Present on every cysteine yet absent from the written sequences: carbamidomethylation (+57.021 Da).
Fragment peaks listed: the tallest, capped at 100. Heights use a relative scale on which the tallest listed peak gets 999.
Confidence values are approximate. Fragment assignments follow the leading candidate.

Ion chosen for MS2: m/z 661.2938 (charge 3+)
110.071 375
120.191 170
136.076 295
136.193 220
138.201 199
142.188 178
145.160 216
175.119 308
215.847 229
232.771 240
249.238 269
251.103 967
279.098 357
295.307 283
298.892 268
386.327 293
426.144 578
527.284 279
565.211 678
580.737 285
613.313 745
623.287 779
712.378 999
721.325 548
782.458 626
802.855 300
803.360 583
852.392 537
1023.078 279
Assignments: 136.08 = Imm-Y | 175.12 = y1 | 251.10 = a2 | 279.10 = b2 | 613.31 = y5 | 712.38 = y6 | 721.33 = y12²⁺ | 802.86 = y13²⁺ | 852.39 = y14²⁺
Putative peptide: DYVYSTENFLVSFFGR with a calcium ion in place of two protons (+37.947 Da); the site is not settled (possible)
Neutral mass: 1980.860 Da

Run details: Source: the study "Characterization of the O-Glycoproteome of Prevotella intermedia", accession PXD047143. Organism: Prevotella intermedia ATCC 25611 = DSM 20706. Recorded for this sample: strain: ATCC 25611. Enzyme: trypsin. Tandem mass spectra were obtained on Orbitrap Fusion Lumos.